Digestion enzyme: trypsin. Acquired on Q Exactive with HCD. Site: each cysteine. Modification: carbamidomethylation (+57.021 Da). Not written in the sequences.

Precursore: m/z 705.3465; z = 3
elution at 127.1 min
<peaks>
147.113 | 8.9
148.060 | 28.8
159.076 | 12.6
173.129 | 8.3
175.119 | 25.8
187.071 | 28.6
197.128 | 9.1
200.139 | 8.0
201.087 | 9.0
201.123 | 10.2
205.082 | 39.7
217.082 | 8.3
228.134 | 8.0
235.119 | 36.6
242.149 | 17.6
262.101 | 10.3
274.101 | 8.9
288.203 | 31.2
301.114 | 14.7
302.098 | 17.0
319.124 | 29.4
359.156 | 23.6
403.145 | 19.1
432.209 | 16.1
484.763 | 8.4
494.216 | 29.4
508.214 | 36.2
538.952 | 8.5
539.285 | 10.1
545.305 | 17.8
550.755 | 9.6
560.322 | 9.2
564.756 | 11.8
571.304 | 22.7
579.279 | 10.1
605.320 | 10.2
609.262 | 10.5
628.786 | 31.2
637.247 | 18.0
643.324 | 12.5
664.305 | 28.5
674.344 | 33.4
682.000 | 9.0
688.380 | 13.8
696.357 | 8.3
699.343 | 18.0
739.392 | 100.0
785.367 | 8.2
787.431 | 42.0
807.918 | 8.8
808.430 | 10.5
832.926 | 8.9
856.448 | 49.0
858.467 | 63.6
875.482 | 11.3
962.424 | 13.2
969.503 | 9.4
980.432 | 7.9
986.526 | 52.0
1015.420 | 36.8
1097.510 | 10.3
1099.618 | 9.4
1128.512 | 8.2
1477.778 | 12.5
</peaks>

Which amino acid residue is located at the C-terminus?
Arginine, written R.

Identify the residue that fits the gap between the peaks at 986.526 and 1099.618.
A residue mass of 113.084, that of leucine or isoleucine (L/I), matches the observed gap of 113.092.

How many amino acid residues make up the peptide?
Residues: 19.

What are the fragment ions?
- y1 +R, 175.119
- y2 +I, 288.203
- y4 +QE, 545.305
- y5 +E, 674.344
- y6 +L, 787.431
- y7 +A, 858.467
- y8 +Q, 986.526
- y9 +I, 1099.618
- y13, 1477.778
- y13(2+), 739.392
- y14(2+) +H, 807.918
- y15(2+) +P, 856.448
- y17(3+) +DT, 643.324
- b2 +AD, 187.071
- b3 +D, 302.098
- b4 +T, 403.145
- b10, 1015.420
- b10(2+), 508.214
- b11 +I, 1128.512
- b11(2+), 564.756
- b12(2+) +Q, 628.786
- b13(2+) +A, 664.305
- b15(2+) +LE, 785.367
- y8-NH3, 969.503
- y8-H2O(2+), 484.763
- a2, 159.076
- a3, 274.101
- prec-H2O(3+), 699.343
- int(DT), 217.082
- int(PH), 235.119
- int(IQ), 242.149

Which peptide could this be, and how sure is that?
- ADDTPHPSGHIQALEQEIR - secure